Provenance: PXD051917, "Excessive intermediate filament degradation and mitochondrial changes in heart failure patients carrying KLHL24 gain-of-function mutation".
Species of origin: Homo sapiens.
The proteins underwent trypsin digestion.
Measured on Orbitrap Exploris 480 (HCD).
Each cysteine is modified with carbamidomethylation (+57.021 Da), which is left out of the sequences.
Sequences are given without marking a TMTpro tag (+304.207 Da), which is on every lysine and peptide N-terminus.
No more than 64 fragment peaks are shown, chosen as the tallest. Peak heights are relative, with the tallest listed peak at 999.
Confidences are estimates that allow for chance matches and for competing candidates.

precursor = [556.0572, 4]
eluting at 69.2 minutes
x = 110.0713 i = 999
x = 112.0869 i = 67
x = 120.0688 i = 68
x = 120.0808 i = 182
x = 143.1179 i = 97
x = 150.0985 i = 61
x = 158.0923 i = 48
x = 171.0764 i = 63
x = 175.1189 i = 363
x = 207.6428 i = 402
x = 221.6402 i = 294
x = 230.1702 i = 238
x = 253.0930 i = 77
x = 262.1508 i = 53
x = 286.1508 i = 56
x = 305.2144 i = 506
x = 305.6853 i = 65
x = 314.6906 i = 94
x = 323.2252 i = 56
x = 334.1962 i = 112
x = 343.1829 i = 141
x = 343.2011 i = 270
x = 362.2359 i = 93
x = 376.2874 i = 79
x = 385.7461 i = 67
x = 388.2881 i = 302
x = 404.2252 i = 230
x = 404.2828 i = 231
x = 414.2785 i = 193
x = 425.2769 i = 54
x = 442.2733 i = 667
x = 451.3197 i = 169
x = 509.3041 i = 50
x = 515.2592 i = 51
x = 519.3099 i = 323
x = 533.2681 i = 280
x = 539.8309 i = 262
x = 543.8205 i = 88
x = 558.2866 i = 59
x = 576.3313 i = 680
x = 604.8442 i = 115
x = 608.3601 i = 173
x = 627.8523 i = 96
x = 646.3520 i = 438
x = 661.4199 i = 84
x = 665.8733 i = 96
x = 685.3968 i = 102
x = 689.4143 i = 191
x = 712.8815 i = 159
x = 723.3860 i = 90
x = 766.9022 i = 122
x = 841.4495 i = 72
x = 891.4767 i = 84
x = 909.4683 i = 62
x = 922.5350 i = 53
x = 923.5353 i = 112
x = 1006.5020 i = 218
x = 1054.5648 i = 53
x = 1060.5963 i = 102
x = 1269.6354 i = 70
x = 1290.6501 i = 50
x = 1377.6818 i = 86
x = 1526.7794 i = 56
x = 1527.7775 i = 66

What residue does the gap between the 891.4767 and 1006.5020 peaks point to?
A gap of 115.0253 fits aspartate (D), residue mass 115.0269.

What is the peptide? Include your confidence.
VDGLSDDHKIETQR, probability 99%

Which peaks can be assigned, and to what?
{"110.0713": "immonium H", "112.0869": "immonium R-NH3", "158.0923": "y1-NH3", "175.1189": "y1", "253.0930": "int DH", "286.1508": "y2-NH3", "305.2144": "cleaved tag", "376.2874": "a1", "404.2252": "y3", "404.2828": "b1", "515.2592": "y4-H2O", "519.3099": "b2", "533.2681": "y4", "539.8309": "y6²⁺", "576.3313": "b3", "608.3601": "y7²⁺", "646.3520": "y5", "661.4199": "a4", "665.8733": "y8²⁺", "685.3968": "int DHK", "689.4143": "b4", "723.3860": "y9²⁺", "766.9022": "y10²⁺", "891.4767": "b6", "909.4683": "y13²⁺", "1006.5020": "b7"}

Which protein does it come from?
Ras-related GTP-binding protein C (RRAGC, Q9HB90), residues 180 to 193 (other genes whose proteins hold it: 1).